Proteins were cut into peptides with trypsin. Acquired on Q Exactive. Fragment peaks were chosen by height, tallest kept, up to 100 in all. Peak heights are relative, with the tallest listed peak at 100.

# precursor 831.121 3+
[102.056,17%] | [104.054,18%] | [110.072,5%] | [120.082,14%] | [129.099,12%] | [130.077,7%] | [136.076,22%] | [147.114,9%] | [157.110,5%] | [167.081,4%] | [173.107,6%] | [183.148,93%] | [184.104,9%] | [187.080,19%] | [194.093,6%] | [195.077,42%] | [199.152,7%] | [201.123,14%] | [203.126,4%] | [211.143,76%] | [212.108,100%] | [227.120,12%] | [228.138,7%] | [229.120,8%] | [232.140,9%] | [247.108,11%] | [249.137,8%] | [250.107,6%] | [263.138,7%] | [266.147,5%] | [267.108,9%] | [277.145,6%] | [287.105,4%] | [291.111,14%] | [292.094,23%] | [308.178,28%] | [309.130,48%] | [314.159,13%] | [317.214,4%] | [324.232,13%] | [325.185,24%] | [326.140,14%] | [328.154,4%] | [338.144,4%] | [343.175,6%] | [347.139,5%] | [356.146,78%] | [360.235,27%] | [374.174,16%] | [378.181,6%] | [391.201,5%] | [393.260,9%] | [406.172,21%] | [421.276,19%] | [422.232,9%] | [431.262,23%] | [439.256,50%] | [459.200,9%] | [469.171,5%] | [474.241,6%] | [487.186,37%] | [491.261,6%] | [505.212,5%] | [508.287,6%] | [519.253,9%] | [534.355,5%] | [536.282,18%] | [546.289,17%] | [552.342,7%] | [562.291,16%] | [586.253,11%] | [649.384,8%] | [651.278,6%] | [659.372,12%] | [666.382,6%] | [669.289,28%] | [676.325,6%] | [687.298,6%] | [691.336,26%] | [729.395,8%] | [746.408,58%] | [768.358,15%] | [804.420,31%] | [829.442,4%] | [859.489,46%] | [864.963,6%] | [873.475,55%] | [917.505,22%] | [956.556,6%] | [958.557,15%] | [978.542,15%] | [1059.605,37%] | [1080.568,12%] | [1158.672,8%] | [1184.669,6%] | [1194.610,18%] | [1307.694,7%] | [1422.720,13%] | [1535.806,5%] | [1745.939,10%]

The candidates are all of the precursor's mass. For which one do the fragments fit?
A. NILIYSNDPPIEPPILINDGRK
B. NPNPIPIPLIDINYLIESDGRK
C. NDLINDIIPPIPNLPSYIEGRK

NPNPIPIPLIDINYLIESDGRK (B). Tally of matched b and y ions: 3 for A, 17 for B and 2 for C.

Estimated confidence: 99%
Annotation:
y1+ 147.114
y3+ 360.235
y5+ 562.291
y6+ 691.336
y7+ 804.420
y8+ 917.505
y9+ 1080.568
y10+ 1194.610
y11+ 1307.694
y12+ 1422.720
y13+ 1535.806
y15+ 1745.939
y15++ 873.475
y17++ 978.542
b5+ 536.282
b9+ 956.556
b11+ 1184.669
y15-NH3++ 864.963
b2-H2O+ 194.093
b2-NH3+ 195.077
b4-NH3+ 406.172
b5-NH3+ 519.253
b7-NH3+ 729.395
a5+ 508.287
NPI internal 325.185
PLID internal 439.256
PLIDI internal 552.342
PLIDIN internal 666.382
immonium E 102.056
immonium Y 136.076